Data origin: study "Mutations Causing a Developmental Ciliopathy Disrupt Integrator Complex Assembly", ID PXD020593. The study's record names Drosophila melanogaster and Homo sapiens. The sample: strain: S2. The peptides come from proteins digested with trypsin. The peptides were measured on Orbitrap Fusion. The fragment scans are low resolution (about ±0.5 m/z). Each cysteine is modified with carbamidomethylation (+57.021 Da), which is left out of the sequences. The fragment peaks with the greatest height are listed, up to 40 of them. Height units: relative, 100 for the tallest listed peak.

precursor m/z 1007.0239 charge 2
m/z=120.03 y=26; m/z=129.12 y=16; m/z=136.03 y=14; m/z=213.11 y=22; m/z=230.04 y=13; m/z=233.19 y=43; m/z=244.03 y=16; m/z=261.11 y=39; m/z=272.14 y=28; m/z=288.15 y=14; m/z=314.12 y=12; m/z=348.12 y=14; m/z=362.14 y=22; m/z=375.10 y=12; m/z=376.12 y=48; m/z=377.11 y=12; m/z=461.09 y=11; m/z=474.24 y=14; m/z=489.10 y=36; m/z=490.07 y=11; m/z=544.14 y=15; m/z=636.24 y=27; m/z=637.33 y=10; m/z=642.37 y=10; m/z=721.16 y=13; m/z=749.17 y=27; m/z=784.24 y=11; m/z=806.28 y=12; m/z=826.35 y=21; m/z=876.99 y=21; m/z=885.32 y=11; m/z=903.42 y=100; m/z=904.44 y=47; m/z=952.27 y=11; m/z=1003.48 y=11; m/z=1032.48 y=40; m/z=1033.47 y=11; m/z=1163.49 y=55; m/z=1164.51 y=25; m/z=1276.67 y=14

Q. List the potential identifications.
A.
* FLTPDYIMEPGIFTQLK (99%)

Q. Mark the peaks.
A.
* 136.03 = imm Y
* 233.19 = a2
* 244.03 = b2-NH3
* 261.11 = b2
* 362.14 = b3
* 489.10 = y4
* 490.07 = y4 isotope
* 636.24 = y5
* 637.33 = y5 isotope
* 806.28 = y7
* 826.35 = y14 2+
* 876.99 = y15 2+
* 885.32 = y8-H2O
* 903.42 = y8
* 904.44 = y8 isotope
* 1032.48 = y9
* 1033.47 = y9 isotope
* 1163.49 = y10
* 1164.51 = y10 isotope
* 1276.67 = y11

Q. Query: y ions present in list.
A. y4, y5, y7, y8, y9, y10, y11, y14 and y15.